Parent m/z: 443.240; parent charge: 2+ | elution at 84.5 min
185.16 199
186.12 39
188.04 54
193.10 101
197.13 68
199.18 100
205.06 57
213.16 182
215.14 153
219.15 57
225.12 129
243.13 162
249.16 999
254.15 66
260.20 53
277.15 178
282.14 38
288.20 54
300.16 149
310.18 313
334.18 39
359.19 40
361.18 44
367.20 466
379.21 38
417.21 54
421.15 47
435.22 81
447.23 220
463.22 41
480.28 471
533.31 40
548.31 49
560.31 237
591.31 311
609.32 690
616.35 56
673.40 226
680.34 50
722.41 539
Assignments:
- y2 +YK, 310.18
- y3 +G, 367.20
- y4 +L, 480.28
- y5 +E, 609.32
- y6 +L, 722.41
- b2 +YL, 277.15
- y5-H2O, 591.31
- a2, 249.16
- int(LE-CO), 215.14
- int(LE-H2O), 225.12
- int(LE), 243.13
- int(ELG-H2O), 282.14
- int(ELG), 300.16
- int(LGY), 334.18
- int(ELGY), 463.22
Putative IDs: {"YLELGYK": "99%"}
Cleavages seen: 5 of 6
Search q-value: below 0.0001
Species: Chlorobaculum tepidum
Neutral mass: 884.465 Da
Stretches of unproven order: Y6-K7

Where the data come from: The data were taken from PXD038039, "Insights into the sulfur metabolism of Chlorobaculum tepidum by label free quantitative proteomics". Species of origin: Chlorobaculum tepidum TLS. Sample details: material: whole cell lysate; time: 40 hours post incubation. The proteins underwent trypsin digestion. Fragmentation: HCD.